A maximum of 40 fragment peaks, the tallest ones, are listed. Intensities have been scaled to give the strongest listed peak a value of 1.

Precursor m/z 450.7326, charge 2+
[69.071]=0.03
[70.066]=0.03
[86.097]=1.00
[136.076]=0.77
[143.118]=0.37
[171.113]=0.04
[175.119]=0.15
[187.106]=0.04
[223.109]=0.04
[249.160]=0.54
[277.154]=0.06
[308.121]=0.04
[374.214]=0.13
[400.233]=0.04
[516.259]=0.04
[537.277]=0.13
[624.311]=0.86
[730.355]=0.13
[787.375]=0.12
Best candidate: IYSYGAAR
Estimated probability: 99%
Formula: C41H61N11O12 | Explained intensity: 83% | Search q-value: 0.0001 | Observed mass: 899.451 Da | Residues the ladder does not order: G5-A7
What each peak is:
ion	m/z
imm L/I	86.097
imm Y	136.076
y1	175.119
a2	249.160
b2	277.154
internal SYG	308.121
y4	374.214
y5	537.277
y6	624.311
y7	787.375

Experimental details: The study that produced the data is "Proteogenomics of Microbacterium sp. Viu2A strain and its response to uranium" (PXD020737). Material from Microbacterium sp. was analysed. Recorded for this sample: strain: Viu2A. Enzyme used for proteolysis: trypsin. Instrument | Q Exactive HF.